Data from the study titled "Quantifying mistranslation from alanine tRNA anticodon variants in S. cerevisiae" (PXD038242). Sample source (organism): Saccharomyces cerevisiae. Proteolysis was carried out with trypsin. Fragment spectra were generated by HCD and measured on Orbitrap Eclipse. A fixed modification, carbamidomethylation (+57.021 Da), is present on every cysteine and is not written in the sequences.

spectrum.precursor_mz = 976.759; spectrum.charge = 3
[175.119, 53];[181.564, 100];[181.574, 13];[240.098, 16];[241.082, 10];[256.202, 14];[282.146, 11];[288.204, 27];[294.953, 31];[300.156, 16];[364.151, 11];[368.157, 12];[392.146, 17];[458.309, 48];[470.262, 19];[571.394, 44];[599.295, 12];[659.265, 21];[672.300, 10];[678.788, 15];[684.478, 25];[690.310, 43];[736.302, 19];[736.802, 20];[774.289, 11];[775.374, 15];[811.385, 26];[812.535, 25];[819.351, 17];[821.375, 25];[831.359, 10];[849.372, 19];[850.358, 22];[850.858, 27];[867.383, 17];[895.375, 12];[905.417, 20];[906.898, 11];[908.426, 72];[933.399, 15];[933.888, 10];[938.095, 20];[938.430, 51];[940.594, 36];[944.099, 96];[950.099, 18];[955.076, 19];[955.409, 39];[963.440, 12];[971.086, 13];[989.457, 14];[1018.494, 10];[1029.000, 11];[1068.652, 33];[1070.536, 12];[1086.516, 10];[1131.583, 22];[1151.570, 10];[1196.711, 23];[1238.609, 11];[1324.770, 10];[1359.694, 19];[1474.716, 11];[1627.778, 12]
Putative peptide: EREEDDRLS[Phospho]EDDLDLLMENAGVER 0.85
Modified residues: phosphorylation on S9; Formula: C114H187N34O52PS; Theoretical neutral mass: 2927.2492 Da; Share of listed intensity explained: 29%; Bonds covered: 8 of 23; Protein: Transcription elongation factor SPT6 (SPT6, P23615); Taxon: Saccharomyces cerevisiae; Order not fixed by the main ion series: E1-D5, R7-D11, L13-D14, M17-E23
Fragment assignments: 944.099 (prec-H3PO4³⁺), 175.119 (y1), 850.858 (b14-H3PO4²⁺ 13C), 1131.583 (y10), 850.358 (b14-H3PO4²⁺), 659.265 (b5), 905.417 (y8), 736.802 (b12-H3PO4²⁺ 13C), 1359.694 (y12), 736.302 (b12-H3PO4²⁺), 678.788 (b11-H3PO4²⁺), 971.086 (prec-NH3³⁺), 963.440 (b16-H3PO4²⁺), 1029.000 (y18-H3PO4²⁺), 906.898 (b15-H3PO4²⁺), 1474.716 (y13), 774.289 (b6), 1086.516 (y19-H3PO4²⁺), 1018.494 (y9)